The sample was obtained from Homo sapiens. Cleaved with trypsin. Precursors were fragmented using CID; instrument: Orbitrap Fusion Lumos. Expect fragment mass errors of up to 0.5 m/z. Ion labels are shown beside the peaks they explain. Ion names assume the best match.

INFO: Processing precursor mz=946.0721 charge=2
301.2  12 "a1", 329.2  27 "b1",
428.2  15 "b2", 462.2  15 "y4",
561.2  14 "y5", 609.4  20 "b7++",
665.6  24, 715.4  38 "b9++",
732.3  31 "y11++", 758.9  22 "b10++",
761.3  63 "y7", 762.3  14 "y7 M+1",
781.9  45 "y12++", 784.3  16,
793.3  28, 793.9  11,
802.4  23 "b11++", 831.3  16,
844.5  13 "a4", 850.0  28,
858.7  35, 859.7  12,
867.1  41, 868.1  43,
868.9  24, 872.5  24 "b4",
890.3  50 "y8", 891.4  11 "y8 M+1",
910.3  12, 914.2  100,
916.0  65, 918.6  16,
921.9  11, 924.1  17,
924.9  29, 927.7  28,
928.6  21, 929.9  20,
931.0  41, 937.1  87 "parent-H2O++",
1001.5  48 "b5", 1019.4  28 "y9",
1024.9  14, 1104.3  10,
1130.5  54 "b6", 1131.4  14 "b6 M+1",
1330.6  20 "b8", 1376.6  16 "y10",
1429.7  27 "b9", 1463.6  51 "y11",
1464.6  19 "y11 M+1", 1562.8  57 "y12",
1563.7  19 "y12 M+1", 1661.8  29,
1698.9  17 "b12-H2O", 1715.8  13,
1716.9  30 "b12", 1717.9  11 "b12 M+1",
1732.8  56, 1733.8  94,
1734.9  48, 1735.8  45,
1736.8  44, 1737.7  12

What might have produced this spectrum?
- [TMT6plex]-VVSK[TMT6plex]EESIVSSLR 99%

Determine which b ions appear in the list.
b1, b2, b4, b5, b6, b7, b8, b9, b10, b11 and b12.

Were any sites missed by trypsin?
The enzyme failed to cut after K4, giving a count of 1.